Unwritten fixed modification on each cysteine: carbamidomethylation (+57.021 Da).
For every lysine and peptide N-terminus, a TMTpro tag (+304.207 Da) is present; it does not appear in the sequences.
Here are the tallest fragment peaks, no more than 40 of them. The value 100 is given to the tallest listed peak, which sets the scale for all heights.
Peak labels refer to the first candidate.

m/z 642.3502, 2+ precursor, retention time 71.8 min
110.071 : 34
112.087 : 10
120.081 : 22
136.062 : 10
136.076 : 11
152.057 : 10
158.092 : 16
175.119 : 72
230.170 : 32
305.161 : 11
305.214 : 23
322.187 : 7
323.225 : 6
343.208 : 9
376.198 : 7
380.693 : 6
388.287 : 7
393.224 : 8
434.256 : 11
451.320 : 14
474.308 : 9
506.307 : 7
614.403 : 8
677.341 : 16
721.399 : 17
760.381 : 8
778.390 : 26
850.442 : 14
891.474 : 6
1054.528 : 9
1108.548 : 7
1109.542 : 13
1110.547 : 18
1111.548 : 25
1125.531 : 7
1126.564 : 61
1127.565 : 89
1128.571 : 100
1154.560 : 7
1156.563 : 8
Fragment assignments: 175.119 [y1+ +R]; 322.187 [y2+ +F]; 393.224 [y3+ +A]; 506.307 [y4+ +I]; 721.399 [y6+ +NT]; 850.442 [y7+ +E]; 434.256 [b1+ +E]; 677.341 [b3+ +EN]; 778.390 [b4+ +T]; 891.474 [b5+ +I]; 158.092 [y1-NH3+]; 305.161 [y2-NH3+]; 376.198 [y3-NH3+]; 760.381 [b4-H2O+]; 112.087 [imm(R-NH3)]; 120.081 [imm(F)]; 305.214 [intact tag]
Call: EENTIAFR (99%)
Modified residues: only the fixed ones | Error: +1.3 ppm | Share of listed intensity explained: 36% | Bond coverage: 7 of 7 | Protein: Mucolipin-1 (MCOLN1, Q9GZU1) | Position in protein: 95-102 | Species: Homo sapiens | Order not fixed by the main ion series: none

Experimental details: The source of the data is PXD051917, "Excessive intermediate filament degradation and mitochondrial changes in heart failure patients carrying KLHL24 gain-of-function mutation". The material is from Homo sapiens. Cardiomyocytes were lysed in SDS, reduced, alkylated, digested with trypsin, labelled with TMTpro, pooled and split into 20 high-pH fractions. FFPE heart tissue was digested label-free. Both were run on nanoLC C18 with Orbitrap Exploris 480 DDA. Digestion enzyme: trypsin. Mass spectrometer Orbitrap Exploris 480, fragmentation HCD.